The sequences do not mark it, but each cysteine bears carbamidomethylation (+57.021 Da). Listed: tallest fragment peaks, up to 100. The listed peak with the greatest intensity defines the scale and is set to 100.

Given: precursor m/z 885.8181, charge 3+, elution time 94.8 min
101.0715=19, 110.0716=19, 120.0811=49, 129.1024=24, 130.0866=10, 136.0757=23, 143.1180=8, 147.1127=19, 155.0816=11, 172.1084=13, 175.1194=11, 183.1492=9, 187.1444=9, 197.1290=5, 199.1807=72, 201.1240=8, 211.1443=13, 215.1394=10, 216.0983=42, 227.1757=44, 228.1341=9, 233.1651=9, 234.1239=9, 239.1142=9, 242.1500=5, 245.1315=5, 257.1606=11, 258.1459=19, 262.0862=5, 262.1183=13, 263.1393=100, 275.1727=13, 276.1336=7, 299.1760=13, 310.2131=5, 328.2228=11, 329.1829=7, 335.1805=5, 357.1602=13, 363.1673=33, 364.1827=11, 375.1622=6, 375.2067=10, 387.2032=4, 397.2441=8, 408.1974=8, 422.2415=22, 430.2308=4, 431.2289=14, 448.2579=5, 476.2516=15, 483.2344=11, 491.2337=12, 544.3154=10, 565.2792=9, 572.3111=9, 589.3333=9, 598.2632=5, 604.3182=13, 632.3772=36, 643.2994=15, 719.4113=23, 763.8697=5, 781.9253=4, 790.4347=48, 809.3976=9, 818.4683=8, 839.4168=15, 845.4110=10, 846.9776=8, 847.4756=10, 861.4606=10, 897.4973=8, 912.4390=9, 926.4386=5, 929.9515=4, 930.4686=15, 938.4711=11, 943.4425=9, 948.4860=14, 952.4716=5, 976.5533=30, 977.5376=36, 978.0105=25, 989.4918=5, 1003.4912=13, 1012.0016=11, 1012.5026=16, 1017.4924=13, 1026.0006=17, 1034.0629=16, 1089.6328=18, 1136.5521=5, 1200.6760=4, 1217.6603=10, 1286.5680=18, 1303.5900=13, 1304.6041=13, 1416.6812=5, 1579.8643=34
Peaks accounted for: [(101.0715, "immonium Q"), (110.0716, "immonium H"), (120.0811, "immonium F"), (129.1024, "y1-H2O"), (130.0866, "y1-NH3"), (147.1127, "y1"), (199.1807, "a2"), (227.1757, "b2"), (257.1606, "y2-H2O"), (258.1459, "y2-NH3"), (275.1727, "y2"), (310.2131, "b3-H2O"), (328.2228, "b3"), (329.1829, "internal LTN"), (363.1673, "internal TNF"), (375.2067, "internal NFL"), (397.2441, "internal VSPL"), (422.2415, "y3"), (476.2516, "internal LTNF"), (491.2337, "internal PAGHQ"), (572.3111, "b5-NH3"), (589.3333, "b5"), (604.3182, "internal PAGHQI"), (632.3772, "y5"), (719.4113, "y6"), (781.9253, "y15-NH3^2"), (790.4347, "y15^2"), (818.4683, "y7"), (846.9776, "y16^2"), (847.4756, "y16^2 M+1"), (897.4973, "y17^2"), (976.5533, "y9"), (1034.0629, "y19^2"), (1089.6328, "y10"), (1200.6760, "y11-NH3"), (1579.8643, "y15")]
Assignment: LLTNFLCTLPAGHQIGTVSPLFQK (near certain, 99%)
Elemental formula: C122H195N31O33S; Calculated monoisotopic mass: 2654.4254 Da; Explained intensity: 47%; Cleavages seen: 14 of 23; Protein: Methionine--tRNA ligase, cytoplasmic (MARS1, P56192); Organism: Homo sapiens; Residues the ladder does not order: N4-F5, L6-C7, P10-Q14, G16-T17, P20-L21

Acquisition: Species sampled: Homo sapiens. The spectra were recorded with HCD fragmentation.